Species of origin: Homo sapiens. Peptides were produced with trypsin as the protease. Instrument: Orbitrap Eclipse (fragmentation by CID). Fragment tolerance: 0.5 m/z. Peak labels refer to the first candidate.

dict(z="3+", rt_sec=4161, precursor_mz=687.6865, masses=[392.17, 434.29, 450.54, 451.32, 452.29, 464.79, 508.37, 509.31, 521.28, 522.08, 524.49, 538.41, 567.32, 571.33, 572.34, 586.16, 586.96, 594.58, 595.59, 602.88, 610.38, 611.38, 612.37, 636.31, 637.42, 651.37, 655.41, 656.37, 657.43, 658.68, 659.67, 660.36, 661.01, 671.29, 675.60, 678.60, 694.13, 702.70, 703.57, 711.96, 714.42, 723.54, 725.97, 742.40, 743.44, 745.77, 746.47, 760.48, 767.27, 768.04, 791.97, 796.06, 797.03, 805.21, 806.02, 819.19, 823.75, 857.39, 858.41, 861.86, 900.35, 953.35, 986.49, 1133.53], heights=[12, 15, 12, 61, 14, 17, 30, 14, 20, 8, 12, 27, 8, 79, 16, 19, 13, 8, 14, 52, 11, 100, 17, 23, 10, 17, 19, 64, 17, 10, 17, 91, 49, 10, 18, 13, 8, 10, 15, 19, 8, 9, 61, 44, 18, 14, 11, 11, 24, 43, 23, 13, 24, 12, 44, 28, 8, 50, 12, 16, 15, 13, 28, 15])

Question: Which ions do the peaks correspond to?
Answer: b(1) (434.29) | y(1) (451.32) | y(1) isotope (452.29) | b(5) 2+ (464.79) | b(6) 2+ (538.41) | y(6) 2+ (567.32) | b(2) (571.33) | b(2) isotope (572.34) | b(7) 2+ (602.88) | y(2) (611.38) | y(2) isotope (612.37) | b(8)-H2O 2+ (651.37) | a(3) (656.37) | b(8) 2+ (660.36) | b(9) 2+ (725.97) | y(3) (742.40) | y(3) isotope (743.44) | b(10)-H2O 2+ (797.03) | b(10) 2+ (806.02) | y(4) (857.39) | y(4) isotope (858.41) | y(5) (986.49) | y(6) (1133.53)

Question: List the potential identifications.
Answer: {"(tmtpro)-EHIPFFEDMC(cam)K(tmtpro)": 0.99}

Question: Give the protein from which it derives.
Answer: Serine incorporator 5 (SERINC5, Q86VE9), residues 64 to 74.

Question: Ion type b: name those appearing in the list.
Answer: b1, b2, b5, b6, b7, b8, b9 and b10.

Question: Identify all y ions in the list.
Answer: y1, y2, y3, y4, y5 and y6.

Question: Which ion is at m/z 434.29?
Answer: m/z 434.29, ion b(1), the first residue (E), charge 1+.